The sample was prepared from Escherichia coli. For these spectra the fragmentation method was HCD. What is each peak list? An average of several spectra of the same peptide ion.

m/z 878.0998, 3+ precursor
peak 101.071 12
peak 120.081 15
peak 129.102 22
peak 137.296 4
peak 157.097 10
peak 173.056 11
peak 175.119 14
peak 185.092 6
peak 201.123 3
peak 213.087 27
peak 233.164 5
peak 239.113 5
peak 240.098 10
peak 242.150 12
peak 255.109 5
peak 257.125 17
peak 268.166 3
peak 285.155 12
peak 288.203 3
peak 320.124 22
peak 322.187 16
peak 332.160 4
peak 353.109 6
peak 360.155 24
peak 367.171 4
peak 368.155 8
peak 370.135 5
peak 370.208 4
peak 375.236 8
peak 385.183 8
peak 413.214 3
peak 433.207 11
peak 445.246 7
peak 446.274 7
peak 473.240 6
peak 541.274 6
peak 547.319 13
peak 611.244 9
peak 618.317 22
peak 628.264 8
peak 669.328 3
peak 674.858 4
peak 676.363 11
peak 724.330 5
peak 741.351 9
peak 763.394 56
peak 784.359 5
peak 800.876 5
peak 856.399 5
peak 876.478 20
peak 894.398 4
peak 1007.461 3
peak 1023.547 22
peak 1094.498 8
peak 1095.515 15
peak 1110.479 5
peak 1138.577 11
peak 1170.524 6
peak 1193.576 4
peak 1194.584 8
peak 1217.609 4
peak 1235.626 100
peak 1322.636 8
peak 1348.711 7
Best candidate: (carb)-IQQQQDIDNGTLPDFISETASIR (99%)
PTMs: carbamylation on the N-terminus; Molecular formula: C111H178N32O42; Bond coverage: 18 of 22; Protein match: Malate synthase A (aceB, P08997); Residues: 52-74; Order taken from the database: I7-T11
Interpreted peaks:
peak 101.071 12 imm(Q)
peak 120.081 15 imm(F)
peak 129.102 22 a1
peak 137.296 4 ?
peak 157.097 10 b1
peak 173.056 11 ?
peak 175.119 14 y1
peak 185.092 6 internal-PD-CO
peak 201.123 3 internal-IS
peak 213.087 27 internal-PD
peak 233.164 5 ?
peak 239.113 5 ?
peak 240.098 10 ?
peak 242.150 12 ?
peak 255.109 5 ?
peak 257.125 17 internal-QQ
peak 268.166 3 ?
peak 285.155 12 b2
peak 288.203 3 y2
peak 320.124 22 ?
peak 322.187 16 ?
peak 332.160 4 ?
peak 353.109 6 ?
peak 360.155 24 internal-PDF
peak 367.171 4 ?
peak 368.155 8 ?
peak 370.135 5 ?
peak 370.208 4 ?
peak 375.236 8 y3
peak 385.183 8 internal-QQQ
peak 413.214 3 b3
peak 433.207 11 ?
peak 445.246 7 ?
peak 446.274 7 y4
peak 473.240 6 internal-LPDF
peak 541.274 6 b4
peak 547.319 13 y5
peak 611.244 9 ?
peak 618.317 22 y11++
peak 628.264 8 ?
peak 669.328 3 b5
peak 674.858 4 y12++
peak 676.363 11 y6
peak 724.330 5 ?
peak 741.351 9 ?
peak 763.394 56 y7
peak 784.359 5 b6
peak 800.876 5 ?
peak 856.399 5 ?
peak 876.478 20 y8
peak 894.398 4 ?
peak 1007.461 3 ?
peak 1023.547 22 y9
peak 1094.498 8 ?
peak 1095.515 15 ?
peak 1110.479 5 ?
peak 1138.577 11 y10
peak 1170.524 6 ?
peak 1193.576 4 ?
peak 1194.584 8 ?
peak 1217.609 4 y11-H2O
peak 1235.626 100 y11
peak 1322.636 8 ?
peak 1348.711 7 y12